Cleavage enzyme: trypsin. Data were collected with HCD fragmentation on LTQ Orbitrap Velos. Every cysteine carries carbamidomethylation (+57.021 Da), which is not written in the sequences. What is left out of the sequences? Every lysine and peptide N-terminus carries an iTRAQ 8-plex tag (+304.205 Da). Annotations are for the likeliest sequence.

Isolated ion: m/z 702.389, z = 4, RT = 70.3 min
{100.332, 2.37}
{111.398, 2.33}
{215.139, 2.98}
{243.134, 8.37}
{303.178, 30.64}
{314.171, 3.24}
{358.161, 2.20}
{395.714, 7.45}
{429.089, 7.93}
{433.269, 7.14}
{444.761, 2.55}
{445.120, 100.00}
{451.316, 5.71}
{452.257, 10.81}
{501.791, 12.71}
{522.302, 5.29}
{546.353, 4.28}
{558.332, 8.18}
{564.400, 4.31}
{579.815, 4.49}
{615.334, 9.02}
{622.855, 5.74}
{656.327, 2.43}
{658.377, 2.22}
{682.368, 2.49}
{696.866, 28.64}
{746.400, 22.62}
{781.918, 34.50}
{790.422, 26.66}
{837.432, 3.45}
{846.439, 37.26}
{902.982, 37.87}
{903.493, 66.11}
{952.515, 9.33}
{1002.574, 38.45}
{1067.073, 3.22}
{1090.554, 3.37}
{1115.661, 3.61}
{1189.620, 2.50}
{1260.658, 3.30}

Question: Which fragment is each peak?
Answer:
215.139 internal LE-CO
243.134 internal LE
303.178 y2
314.171 internal IEA
358.161 internal LED
433.269 b1
522.302 y9^2+
546.353 b2
579.815 y10^2+
615.334 y11^2+
658.377 b3-NH3
696.866 y12^2+
746.400 y13^2+
781.918 y14^2+
790.422 b4
837.432 y15-H2O^2+
846.439 y15^2+
902.982 y16^2+
903.493 y16^2+ isotope
952.515 y17^2+
1002.574 b6
1115.661 b7

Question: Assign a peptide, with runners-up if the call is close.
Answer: QLEDLVIEAVYADVLRGSLDQR
P(correct): 90%